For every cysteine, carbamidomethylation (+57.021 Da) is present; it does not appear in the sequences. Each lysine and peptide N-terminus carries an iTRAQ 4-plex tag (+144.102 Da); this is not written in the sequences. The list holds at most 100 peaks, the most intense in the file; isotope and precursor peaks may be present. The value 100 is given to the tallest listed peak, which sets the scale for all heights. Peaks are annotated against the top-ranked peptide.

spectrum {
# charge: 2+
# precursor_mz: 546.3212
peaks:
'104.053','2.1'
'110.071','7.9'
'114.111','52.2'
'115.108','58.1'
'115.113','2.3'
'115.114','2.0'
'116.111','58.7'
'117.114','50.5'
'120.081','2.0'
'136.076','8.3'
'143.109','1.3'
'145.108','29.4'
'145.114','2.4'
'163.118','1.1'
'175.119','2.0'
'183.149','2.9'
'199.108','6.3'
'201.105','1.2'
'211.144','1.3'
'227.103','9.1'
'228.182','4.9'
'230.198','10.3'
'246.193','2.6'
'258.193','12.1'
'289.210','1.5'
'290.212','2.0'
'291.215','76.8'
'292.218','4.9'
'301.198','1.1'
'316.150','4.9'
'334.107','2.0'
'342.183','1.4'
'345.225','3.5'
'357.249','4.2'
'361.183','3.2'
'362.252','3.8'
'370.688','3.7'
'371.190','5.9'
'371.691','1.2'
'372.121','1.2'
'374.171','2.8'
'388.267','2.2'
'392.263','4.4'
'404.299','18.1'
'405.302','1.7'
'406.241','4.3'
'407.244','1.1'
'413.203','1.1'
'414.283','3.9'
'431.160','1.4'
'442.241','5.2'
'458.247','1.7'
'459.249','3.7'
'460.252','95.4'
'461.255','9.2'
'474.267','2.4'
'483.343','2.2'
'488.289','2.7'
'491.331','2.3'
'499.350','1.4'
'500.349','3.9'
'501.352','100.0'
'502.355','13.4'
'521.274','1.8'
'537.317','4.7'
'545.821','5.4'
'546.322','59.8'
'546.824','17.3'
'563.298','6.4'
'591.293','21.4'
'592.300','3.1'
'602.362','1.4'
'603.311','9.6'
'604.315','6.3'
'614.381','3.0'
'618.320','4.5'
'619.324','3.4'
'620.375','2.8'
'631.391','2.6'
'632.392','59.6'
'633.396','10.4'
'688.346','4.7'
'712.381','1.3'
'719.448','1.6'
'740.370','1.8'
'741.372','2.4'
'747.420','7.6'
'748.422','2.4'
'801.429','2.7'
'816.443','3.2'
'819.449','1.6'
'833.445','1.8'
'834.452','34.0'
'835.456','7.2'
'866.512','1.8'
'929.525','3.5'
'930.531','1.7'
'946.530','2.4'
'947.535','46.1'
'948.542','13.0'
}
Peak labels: 291.215 = y(1) +K | 404.299 = y(2) +L | 501.352 = y(3) +P | 632.392 = y(4) +M | 747.420 = y(5) +D | 834.452 = y(6) +S | 258.193 = b(1) +L | 345.225 = b(2) +S | 460.252 = b(3) +D | 591.293 = b(4) +M | 688.346 = b(5) +P | 801.429 = b(6) +L | 483.343 = y(3)-H2O | 614.381 = y(4)-H2O | 816.443 = y(6)-H2O | 442.241 = b(3)-H2O | 230.198 = a(1) | 563.298 = a(4) | 537.317 = precursor-H2O(2+) | 546.322 = precursor(2+) | 183.149 = int(PL-CO) | 211.144 = int(PL) | 334.107 = int(SDM) | 342.183 = int(MPL) | 431.160 = int(SDMP) | 104.053 = Imm-M | 145.108 = whole tag | 114.111 = reporter ion | 115.108 = reporter ion | 115.113 = reporter ion | 115.114 = reporter ion | 116.111 = reporter ion | 117.114 = reporter ion | 292.218 = y(1) 13C | 405.302 = y(2) 13C | 461.255 = b(3) 13C | 502.355 = y(3) 13C | 546.824 = precursor(2+) 13C | 592.300 = b(4) 13C | 633.396 = y(4) 13C | 748.422 = y(5) 13C | 835.456 = y(6) 13C
Peptide: LSDMPLK (99%)
Modifications: only the fixed ones | Monoisotopic mass: 1090.6300 Da | Error: -2.0 ppm | Explained intensity: 79% | Backbone bonds with an ion: 6 of 6 | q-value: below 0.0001 | From protein: UDP-glucose:glycoprotein glucosyltransferase 1 (Uggt1, Q6P5E4) | Protein positions: 1028-1034 | Taxon: Mus musculus | Neutral mass: 1090.628 Da | Order taken from the database: none

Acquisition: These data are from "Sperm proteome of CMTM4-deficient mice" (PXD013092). Sample source (organism): Mus musculus. Recorded for this sample: material: sperm; itraq mix: Cmtm4 knockout and wild type. Digestion: trypsin. These spectra were measured on Q Exactive.